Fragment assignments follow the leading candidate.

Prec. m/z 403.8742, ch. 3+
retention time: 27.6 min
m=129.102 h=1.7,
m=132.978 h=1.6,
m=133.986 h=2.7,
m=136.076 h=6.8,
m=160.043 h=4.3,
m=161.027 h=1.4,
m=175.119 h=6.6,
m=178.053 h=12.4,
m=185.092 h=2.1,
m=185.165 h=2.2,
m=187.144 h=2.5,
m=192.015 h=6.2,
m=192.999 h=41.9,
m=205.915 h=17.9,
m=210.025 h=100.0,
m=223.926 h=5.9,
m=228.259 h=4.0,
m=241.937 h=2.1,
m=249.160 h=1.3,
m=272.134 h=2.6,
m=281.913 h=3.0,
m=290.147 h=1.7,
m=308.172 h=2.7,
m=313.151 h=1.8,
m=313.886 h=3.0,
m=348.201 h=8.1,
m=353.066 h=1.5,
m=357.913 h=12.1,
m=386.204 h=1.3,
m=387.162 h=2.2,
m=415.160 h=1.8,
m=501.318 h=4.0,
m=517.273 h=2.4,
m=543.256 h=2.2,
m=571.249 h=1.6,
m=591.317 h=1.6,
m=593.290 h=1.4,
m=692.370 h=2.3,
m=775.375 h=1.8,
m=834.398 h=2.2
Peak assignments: 834.398 [y7+], 129.102 [y1-H2O+], 249.160 [a2+], 136.076 [immonium Y]
Matches:
* YLVAC[+57.0215]DANRK (prob. 0.60)
Measured neutral mass: 1208.601 Da

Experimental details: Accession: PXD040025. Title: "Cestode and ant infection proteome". Sampled organism(s): Temnothorax nylanderi. Cleaved with trypsin. Setup: Q Exactive HF, HCD.